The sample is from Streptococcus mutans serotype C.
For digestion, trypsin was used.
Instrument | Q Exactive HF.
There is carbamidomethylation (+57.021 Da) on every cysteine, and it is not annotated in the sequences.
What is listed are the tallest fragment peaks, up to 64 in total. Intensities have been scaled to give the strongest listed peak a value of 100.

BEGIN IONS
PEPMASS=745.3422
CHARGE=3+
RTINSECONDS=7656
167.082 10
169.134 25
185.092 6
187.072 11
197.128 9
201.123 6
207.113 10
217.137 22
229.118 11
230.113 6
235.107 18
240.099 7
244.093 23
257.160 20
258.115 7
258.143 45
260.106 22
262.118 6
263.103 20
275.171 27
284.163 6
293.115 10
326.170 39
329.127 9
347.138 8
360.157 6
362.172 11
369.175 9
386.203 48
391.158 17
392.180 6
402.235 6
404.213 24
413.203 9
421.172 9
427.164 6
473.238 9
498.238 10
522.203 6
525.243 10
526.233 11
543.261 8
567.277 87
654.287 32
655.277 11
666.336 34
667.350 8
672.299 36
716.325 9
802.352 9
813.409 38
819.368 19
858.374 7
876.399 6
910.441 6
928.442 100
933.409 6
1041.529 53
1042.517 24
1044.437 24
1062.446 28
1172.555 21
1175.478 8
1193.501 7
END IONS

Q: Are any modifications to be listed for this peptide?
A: No modifications to list.

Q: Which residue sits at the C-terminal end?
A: The residue is lysine (K).

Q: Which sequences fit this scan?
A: QMSPVEFGGEMIDFVYEQK (prob. 99%)

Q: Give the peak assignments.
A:
928.442 y7
567.277 y4
1041.529 y8
386.203 y3-H2O
258.143 y2-NH3
326.170 PVE internal
813.409 y6
672.299 b6
666.336 y5
654.287 b6-H2O
1062.446 b10
275.171 y2
169.134 PV-CO internal
404.213 y3
1044.437 b10-H2O
244.093 GGE internal
260.106 b2
1172.555 y9
257.160 y2-H2O
263.103 DF internal
819.368 b7
235.107 DF-CO internal
391.158 EFGG internal
526.233 b5-NH3
187.072 GE internal
362.172 DFV internal
655.277 b6-NH3
229.118 VE internal
167.082 SP-H2O internal
525.243 b5-H2O
293.115 YE internal
473.238 PVEF internal
413.203 SPVE internal
197.128 PV internal
421.172 YEQ internal
329.127 b3-H2O
802.352 b7-NH3
543.261 b5
1175.478 b11-H2O
347.138 b3
1193.501 b11
858.374 b8-H2O
933.409 b9
360.157 MID internal
876.399 b8
201.123 VE-CO internal
185.092 SP internal
910.441 y7-H2O
262.118 FGG internal
427.164 b4-NH3
392.180 VYE internal